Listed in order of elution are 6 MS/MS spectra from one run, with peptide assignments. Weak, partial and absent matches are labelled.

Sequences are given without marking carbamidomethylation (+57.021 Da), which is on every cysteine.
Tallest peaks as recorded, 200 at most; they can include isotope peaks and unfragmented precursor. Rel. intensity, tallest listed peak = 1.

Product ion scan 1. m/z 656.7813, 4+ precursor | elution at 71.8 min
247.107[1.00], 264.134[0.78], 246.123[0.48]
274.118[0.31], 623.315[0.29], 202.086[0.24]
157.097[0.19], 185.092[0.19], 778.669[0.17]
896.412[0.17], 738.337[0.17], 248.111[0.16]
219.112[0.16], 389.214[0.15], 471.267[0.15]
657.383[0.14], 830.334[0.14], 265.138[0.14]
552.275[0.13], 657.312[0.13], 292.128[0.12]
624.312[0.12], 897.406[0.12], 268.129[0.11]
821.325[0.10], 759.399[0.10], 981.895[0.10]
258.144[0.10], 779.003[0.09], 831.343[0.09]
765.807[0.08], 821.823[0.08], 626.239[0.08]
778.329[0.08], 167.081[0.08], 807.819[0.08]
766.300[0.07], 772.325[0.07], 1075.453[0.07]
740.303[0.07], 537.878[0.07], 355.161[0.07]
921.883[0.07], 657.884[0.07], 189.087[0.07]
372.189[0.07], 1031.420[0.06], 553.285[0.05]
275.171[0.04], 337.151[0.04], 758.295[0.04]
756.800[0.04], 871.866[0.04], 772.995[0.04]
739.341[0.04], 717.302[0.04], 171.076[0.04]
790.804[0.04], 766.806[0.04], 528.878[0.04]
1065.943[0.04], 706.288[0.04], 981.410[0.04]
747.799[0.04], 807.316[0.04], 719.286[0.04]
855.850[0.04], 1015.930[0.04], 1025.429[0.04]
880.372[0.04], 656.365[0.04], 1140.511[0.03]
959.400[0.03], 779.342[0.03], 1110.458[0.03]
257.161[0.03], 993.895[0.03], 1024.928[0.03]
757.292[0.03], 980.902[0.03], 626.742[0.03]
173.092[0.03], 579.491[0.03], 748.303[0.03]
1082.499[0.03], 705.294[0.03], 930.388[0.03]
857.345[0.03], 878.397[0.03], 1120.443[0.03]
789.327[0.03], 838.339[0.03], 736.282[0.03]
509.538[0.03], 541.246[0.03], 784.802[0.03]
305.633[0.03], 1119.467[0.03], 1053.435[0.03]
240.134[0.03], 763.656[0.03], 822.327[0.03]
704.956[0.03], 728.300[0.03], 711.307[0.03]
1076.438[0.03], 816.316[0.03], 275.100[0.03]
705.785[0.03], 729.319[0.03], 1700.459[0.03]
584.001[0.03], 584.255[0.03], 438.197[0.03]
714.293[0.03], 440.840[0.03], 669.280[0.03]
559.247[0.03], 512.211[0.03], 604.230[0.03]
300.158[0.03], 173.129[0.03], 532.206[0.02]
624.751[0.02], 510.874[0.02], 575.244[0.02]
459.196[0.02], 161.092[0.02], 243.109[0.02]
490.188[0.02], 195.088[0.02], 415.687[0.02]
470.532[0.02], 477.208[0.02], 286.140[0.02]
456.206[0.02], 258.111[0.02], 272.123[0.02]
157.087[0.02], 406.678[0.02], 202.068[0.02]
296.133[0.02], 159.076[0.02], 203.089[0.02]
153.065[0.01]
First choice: QYPSTSTTVEGHTDSVGTDAYNQK with a calcium ion in place of two protons (+37.947 Da) (unlocalised) [probable]
Protein match: Outer membrane porin F (oprF, P13794)
Ion assignments:
264.134 → a2
274.118 → b2-H2O
623.315 → y5
778.669 → y22 3+ M+1
896.412 → y8
738.337 → y6
389.214 → y3
830.334 → y15 2+
265.138 → a2 M+1
552.275 → y4
292.128 → b2
268.129 → y4-NH3 2+
821.325 → y15-H2O 2+
258.144 → y2-NH3
779.003 → y22 3+ M+2
765.807 → y14 2+
821.823 → y15-H2O 2+ M+1
778.329 → y22 3+
921.883 → y17-NH3 2+
372.189 → y3-NH3
275.171 → y2
756.800 → y14-H2O 2+
739.341 → y6 M+1
1065.943 → y20-H2O 2+
981.410 → y18 2+ M+1
855.850 → b16-H2O 2+
1015.930 → y19-NH3 2+
779.342 → y22 3+ M+3
257.161 → y2-H2O
757.292 → y14-NH3 2+
980.902 → y18 2+
1082.499 → y10
930.388 → y17 2+
878.397 → y8-H2O
822.327 → y15-H2O 2+ M+2
728.300 → y13-H2O 2+
275.100 → b2-NH3
584.001 → y22 4+
584.255 → y22 4+ M+1
559.247 → b5-H2O
510.874 → y14 3+
477.208 → internal AYNQ
286.140 → internal PST
296.133 → internal GHT

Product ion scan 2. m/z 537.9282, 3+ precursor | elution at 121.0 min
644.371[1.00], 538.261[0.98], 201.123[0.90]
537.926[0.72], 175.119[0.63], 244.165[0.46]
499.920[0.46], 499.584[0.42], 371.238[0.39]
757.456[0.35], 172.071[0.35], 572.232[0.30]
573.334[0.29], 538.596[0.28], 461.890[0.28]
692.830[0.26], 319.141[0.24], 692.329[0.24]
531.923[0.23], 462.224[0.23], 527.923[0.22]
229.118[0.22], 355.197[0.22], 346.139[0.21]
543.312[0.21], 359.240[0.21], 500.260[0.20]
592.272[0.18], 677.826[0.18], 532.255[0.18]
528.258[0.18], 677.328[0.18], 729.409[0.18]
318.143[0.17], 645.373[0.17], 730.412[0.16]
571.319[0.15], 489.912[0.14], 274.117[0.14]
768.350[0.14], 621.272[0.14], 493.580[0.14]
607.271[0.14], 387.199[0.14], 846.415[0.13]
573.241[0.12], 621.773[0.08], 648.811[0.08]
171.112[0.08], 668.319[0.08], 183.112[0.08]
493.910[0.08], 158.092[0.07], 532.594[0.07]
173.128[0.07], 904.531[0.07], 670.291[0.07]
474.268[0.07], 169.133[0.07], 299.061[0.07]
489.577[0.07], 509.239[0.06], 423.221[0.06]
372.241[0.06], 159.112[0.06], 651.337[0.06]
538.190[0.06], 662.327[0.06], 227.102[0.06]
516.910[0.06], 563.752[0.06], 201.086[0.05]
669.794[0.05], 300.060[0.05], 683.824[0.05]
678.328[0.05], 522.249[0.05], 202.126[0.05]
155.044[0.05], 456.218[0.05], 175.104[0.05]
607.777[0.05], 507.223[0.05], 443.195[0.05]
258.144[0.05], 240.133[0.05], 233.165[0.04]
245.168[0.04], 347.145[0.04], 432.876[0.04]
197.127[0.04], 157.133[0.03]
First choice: no confident match

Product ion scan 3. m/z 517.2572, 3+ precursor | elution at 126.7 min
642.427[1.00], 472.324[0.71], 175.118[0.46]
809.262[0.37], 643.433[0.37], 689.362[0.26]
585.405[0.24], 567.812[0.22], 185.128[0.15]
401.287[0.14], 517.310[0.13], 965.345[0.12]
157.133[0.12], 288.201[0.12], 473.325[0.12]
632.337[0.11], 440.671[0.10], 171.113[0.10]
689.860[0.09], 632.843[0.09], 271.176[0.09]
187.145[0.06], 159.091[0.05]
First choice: GDNEEQNVGIALLR + a sodium ion in place of a proton (+21.982 Da) (site open) [probable]
Protein match: Chaperonin GroEL (groEL, P30718)
Ion assignments:
642.427 → y6
472.324 → y4
175.118 → y1
809.262 → b7
643.433 → y6 M+1
689.362 → y12 2+
585.405 → y5
567.812 → y10 2+
185.128 → internal IA
401.287 → y3
965.345 → b9
157.133 → internal IA-CO
288.201 → y2
473.325 → y4 M+1
632.337 → y11 2+
171.113 → internal GI
689.860 → y12 2+ M+1
632.843 → y11 2+ M+1
271.176 → y2-NH3

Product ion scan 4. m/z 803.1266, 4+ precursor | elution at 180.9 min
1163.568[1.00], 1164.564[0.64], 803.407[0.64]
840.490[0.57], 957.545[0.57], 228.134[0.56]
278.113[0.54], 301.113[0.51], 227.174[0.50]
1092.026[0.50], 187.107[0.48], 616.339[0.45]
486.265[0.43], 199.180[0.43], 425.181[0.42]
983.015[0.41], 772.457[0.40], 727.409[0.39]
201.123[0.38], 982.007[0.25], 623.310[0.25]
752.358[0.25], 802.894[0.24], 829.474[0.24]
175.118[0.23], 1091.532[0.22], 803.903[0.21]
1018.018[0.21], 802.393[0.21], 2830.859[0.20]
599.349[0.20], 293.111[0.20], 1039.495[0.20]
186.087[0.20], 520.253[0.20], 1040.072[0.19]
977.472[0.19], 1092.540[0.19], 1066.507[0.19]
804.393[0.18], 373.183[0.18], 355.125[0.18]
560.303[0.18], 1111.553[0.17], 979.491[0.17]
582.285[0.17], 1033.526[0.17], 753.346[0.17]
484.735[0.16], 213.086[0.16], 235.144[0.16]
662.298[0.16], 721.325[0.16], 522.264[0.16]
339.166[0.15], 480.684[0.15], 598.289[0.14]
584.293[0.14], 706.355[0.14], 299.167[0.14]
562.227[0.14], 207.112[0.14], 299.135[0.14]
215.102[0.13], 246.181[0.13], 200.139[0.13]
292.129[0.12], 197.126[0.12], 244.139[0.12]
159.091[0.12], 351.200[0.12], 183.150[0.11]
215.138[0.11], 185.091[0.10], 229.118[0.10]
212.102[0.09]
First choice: YNFAPDWYVQVGAYEQNPSNLETGNGFK picked at isotope +1 [probable]
Elemental formula: C147H202N36O46
Ion assignments:
1163.568 → y11
1164.564 → y11 M+1
278.113 → b2
425.181 → b3
623.310 → y6
752.358 → y7
1066.507 → y10
979.491 → y9
582.285 → y11 2+
522.264 → y5
159.091 → imm(W)
351.200 → y3

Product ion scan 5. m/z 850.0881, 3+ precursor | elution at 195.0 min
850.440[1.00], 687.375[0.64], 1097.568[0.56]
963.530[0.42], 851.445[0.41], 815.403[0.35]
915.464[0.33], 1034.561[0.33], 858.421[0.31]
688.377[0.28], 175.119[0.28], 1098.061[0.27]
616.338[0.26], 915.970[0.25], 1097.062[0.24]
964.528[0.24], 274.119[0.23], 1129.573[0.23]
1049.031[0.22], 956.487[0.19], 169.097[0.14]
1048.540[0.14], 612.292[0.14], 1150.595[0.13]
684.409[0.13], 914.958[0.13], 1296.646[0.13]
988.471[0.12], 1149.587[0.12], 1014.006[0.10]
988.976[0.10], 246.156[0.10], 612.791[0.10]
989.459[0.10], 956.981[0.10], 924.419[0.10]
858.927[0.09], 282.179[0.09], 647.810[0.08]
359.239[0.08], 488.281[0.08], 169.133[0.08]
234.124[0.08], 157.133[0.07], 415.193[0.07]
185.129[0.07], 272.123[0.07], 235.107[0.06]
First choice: none found

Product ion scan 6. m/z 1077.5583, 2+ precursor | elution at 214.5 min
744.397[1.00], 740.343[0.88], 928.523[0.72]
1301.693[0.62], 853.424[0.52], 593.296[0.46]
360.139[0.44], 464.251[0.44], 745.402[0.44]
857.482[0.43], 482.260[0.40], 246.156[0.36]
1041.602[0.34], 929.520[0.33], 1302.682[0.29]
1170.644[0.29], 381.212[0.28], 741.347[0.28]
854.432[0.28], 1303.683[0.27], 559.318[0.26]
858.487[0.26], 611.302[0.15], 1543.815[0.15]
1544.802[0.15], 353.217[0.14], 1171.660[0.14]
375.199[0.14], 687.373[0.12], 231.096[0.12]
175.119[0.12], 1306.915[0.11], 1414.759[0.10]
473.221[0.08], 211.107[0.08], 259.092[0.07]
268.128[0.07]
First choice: IN(-nh3)GITEEIMEIALGQALEAR [likely]
Ion assignments:
744.397 → y7
740.343 → b7
928.523 → y9
1301.693 → y12
853.424 → b8
593.296 → b6-H2O
360.139 → internal TEE
464.251 → b5-H2O
745.402 → y7 M+1
857.482 → y8
482.260 → b5
246.156 → y2
1041.602 → y10
929.520 → y9 M+1
1170.644 → y11
381.212 → b4
741.347 → b7 M+1
854.432 → b8 M+1
559.318 → y5
858.487 → y8 M+1
611.302 → b6
1543.815 → y14
353.217 → a4
375.199 → y3
687.373 → y6
231.096 → internal TE
175.119 → y1
1414.759 → y13
473.221 → internal ITEE
211.107 → b2
259.092 → internal EE
268.128 → b3

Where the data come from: Taxon: Pseudomonas aeruginosa PAO1. Experimental condition: material: cells; medium: M9 minimal medium; time: 16 h (mid-log phase). The digest was prepared with trypsin. Which instrument? Q Exactive.